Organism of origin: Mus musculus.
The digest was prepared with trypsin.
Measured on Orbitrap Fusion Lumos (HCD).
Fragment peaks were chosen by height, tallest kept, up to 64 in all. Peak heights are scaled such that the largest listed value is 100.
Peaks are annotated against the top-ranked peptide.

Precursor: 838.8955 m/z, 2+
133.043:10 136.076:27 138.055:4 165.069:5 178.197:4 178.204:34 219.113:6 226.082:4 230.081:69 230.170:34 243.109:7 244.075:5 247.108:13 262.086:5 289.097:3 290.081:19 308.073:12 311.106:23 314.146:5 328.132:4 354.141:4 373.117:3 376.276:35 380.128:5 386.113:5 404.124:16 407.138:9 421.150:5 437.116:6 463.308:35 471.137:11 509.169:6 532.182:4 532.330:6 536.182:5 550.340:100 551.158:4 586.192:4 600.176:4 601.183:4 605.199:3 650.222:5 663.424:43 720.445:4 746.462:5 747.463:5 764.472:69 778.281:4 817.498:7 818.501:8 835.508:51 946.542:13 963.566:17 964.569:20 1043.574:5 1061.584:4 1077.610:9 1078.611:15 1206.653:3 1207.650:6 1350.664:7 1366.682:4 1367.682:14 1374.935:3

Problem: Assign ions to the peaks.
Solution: C(cam) immonium (133.043) | Y immonium (136.076) | intact tag (230.170) | int. NQ (243.109) | b_2-CH4SO (247.108) | int. C[+57.0215]E-CO (262.086) | int. C[+57.0215]E (290.081) | int. M[+15.9949]C[+57.0215] (308.073) | b_2 (311.106) | int. NQA (314.146) | y_1 (376.276) | int. C[+57.0215]EN-H2O (386.113) | int. C[+57.0215]EN (404.124) | b_3-CH4SO (407.138) | int. M[+15.9949]C[+57.0215]E (437.116) | y_2 (463.308) | b_3 (471.137) | int. C[+57.0215]ENQ (532.182) | y_3-H2O (532.330) | b_4-CH4SO (536.182) | y_3 (550.340) | int. M[+15.9949]C[+57.0215]EN (551.158) | b_4 (600.176) | b_5-CH4SO (650.222) | y_4 (663.424) | y_5-H2O (746.462) | y_5 (764.472) | b_6-CH4SO (778.281) | y_6-H2O (817.498) | y_6 (835.508) | y_7-NH3 (946.542) | y_7 (963.566) | y_7 isotope (964.569) | y_8 (1077.610) | y_9 (1206.653) | y_10 (1366.682)

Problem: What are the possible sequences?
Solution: YM[+15.9949]C[+57.0215]ENQATISSK[+229.1629]
Est. probability: 0.99

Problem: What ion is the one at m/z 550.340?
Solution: m/z 550.340 corresponds to y_3, i.e. the last 3 residues (SSK), charge 1+.

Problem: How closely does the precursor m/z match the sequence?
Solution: The computed m/z is 838.8947; the error is therefore +1.0 ppm.

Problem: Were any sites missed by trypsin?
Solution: None.

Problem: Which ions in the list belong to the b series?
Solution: b2, b3 and b4.